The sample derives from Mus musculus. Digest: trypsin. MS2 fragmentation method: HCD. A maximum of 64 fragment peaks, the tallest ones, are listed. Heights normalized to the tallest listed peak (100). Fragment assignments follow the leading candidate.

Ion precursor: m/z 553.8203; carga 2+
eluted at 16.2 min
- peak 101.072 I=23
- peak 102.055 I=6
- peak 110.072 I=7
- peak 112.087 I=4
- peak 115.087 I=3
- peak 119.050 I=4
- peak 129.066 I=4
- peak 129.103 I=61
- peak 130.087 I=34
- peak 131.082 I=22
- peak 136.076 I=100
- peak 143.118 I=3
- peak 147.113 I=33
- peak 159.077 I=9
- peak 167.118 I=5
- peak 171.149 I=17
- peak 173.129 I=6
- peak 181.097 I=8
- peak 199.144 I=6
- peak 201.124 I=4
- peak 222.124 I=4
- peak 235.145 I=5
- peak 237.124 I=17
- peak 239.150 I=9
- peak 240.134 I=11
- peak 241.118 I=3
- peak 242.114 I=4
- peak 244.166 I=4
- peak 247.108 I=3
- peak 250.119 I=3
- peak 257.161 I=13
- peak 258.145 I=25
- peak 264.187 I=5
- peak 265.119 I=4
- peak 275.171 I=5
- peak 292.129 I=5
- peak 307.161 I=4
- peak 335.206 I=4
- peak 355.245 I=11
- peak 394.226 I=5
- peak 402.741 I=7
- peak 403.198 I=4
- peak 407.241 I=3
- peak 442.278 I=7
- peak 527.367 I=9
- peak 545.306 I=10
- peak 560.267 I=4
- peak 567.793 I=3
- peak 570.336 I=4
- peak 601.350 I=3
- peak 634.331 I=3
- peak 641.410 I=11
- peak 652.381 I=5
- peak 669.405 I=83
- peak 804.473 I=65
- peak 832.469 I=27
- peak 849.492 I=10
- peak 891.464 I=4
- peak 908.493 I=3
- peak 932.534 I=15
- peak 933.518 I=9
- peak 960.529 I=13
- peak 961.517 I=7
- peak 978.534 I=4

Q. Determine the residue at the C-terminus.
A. K = lysine.

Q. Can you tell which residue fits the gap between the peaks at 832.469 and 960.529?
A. The gap comes to 128.060. The residue that fits is glutamine (Q), residue mass 128.059.

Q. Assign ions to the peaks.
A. Q immonium (101.072) | R-NH3 immonium (112.087) | y1-H2O (129.103) | y1-NH3 (130.087) | Y immonium (136.076) | y1 (147.113) | a2 (171.149) | int(SL-CO) (173.129) | b2 (199.144) | int(SL) (201.124) | y2-H2O (257.161) | y2-NH3 (258.145) | y2 (275.171) | int(YQ) (292.129) | b6²⁺ (335.206) | b3 (355.245) | b4 (442.278) | precursor-NH3²⁺ (545.306) | a6 (641.410) | b6-NH3 (652.381) | b6 (669.405) | a7 (804.473) | b7 (832.469) | y7-NH3 (891.464) | y7 (908.493) | a8 (932.534) | b8 (960.529)

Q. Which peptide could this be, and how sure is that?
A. VVRSLNYQK, probability 99%

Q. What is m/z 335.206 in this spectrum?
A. The peak at m/z 335.206 is b6²⁺: the first 6 residues (VVRSLN), charge 2+.

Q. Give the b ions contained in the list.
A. b2, b3, b4, b6, b7 and b8.

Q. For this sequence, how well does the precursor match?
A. The m/z calculates to 553.8195, so the error is +1.5 ppm.

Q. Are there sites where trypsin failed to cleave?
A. 1, C-terminal to R3.